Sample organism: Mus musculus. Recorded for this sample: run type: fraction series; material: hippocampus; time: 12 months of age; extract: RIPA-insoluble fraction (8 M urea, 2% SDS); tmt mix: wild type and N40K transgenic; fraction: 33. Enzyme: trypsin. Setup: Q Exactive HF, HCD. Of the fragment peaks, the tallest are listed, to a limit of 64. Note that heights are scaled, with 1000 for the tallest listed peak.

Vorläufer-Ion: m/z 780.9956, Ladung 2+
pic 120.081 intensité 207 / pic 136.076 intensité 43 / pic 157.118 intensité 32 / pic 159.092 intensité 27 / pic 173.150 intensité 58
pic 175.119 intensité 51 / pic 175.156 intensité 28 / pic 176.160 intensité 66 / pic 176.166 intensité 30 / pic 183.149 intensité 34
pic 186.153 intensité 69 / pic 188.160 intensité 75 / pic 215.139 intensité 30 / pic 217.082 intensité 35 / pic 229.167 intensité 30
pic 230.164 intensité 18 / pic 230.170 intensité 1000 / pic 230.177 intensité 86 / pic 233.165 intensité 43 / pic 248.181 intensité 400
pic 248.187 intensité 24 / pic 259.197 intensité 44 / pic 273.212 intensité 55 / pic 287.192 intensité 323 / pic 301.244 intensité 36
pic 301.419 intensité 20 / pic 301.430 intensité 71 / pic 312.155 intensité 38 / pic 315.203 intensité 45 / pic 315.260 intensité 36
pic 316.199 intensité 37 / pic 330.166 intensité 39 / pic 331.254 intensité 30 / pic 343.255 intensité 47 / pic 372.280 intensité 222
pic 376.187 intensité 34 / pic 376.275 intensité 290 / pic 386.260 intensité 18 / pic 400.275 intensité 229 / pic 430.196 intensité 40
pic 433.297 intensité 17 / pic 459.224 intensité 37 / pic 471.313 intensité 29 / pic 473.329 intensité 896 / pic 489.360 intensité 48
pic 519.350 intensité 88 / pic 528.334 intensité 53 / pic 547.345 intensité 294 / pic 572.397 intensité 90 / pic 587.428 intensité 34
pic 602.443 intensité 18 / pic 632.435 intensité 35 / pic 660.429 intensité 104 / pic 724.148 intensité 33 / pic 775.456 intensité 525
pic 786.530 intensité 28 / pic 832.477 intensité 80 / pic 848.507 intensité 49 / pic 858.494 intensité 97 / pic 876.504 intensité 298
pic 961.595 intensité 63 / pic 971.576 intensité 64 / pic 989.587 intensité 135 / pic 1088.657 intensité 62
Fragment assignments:
120.081 → F immonium
215.139 → int. TI
217.082 → int. DT
230.170 → whole tag
259.197 → a1
287.192 → b1
312.155 → int. LDT-H2O
330.166 → int. LDT
372.280 → a2
376.187 → int. FLD
376.275 → y1
400.275 → b2
473.329 → y2
519.350 → a3
547.345 → b3
572.397 → y3
632.435 → a4
660.429 → b4
775.456 → b5
786.530 → y5
848.507 → a6
858.494 → b6-H2O
876.504 → b6
961.595 → a7
971.576 → b7-H2O
989.587 → b7
1088.657 → b8
Likeliest peptide: [TMT6plex]-GIFLDTIVPK[TMT6plex] (99%)
Mods: a TMT 6/10/11-plex tag on the N-terminus and a TMT 6/10/11-plex tag on K10
Precursor error: +4.7 ppm
Explained intensity: 74%
Bond coverage: 9 of 9
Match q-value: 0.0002
Measured neutral mass: 1559.977 Da
Order taken from the database: none